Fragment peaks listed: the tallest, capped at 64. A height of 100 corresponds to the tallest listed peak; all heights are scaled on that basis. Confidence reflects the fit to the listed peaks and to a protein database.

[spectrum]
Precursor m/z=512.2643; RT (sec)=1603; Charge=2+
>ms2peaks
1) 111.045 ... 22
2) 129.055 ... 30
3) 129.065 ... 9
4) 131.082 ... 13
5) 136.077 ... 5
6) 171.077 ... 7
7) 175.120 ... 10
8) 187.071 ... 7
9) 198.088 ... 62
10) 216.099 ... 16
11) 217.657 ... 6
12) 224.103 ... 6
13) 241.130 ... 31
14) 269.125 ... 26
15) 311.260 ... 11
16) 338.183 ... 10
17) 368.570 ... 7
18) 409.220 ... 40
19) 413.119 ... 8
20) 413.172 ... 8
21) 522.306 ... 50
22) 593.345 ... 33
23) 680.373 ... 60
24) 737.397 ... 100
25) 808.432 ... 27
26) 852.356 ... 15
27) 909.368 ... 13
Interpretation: AGSAGSALAYR 99%
Mass error: -0.4 ppm; Explained intensity: 71%; Bond coverage: 9 of 10; Protein match: Zinc finger CCHC domain-containing protein 14 (ZCCHC14, Q8WYQ9); Position in protein: 265-275; Taxon: Homo sapiens; Observed mass: 1022.514 Da; Residues whose order the peaks leave open: A1-G2
Fragment ions: 129.065 b2; 136.077 imm. Y; 175.120 y1; 198.088 b3-H2O; 216.099 b3; 269.125 b4-H2O; 338.183 y2; 409.220 y3; 522.306 y4; 593.345 y5; 680.373 y6; 737.397 y7; 808.432 y8

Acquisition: Species of origin: Homo sapiens. Fragmentation was done with HCD.